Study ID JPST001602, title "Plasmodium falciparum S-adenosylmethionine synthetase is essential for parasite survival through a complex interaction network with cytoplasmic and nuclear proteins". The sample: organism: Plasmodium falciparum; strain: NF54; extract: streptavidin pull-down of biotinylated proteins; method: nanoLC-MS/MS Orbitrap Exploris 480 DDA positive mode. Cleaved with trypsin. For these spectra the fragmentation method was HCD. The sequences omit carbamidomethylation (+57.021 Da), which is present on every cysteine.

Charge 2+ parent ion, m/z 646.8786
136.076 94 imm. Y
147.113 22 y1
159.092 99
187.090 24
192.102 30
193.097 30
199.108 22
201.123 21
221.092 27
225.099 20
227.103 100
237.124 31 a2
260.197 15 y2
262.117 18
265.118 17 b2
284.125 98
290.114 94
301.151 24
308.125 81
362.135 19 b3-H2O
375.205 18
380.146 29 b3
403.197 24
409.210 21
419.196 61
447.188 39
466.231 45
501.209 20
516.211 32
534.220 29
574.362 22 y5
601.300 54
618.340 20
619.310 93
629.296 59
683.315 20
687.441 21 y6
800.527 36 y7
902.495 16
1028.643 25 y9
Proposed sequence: YTDILISNILK
Confidence: confident
Other possibilities: nothing close
PTMs: none
Monoisotopic mass: 1291.7388 Da
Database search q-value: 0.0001
Residues whose order the peaks leave open: Y1-T2, S7-I9